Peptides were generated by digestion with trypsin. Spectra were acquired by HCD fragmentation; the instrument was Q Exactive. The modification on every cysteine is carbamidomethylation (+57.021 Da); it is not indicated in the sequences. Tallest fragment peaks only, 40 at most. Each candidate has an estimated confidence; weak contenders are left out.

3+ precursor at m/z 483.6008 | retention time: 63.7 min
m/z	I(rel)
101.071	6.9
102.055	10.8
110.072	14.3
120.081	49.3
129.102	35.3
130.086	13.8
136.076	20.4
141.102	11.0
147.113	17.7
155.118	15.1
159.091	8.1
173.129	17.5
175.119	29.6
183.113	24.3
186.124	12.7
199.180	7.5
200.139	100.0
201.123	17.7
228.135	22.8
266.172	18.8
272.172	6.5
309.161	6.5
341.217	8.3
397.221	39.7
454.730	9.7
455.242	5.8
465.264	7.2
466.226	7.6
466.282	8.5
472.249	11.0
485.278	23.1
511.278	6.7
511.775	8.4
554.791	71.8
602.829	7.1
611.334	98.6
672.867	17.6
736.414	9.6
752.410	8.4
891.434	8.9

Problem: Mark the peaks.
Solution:
175.12	y1+ +R
266.17	y4++ +RVT
397.22	y6++ +FD
454.73	y7++ +D
511.28	y8++ +L
554.79	y9++ +S
611.33	y10++ +L
228.14	b2+ +NL
341.22	b3+ +L
891.43	y7-NH3+
200.14	a2+
173.13	int. LS-CO
183.11	int. LS-H2O
201.12	int. LS
472.25	int. DRVT
120.08	immonium F
511.78	y8++ 13C

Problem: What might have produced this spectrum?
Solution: NLLSLDFDRVTR (confidence 99%)

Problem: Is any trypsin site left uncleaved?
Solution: 1 in total, after R9.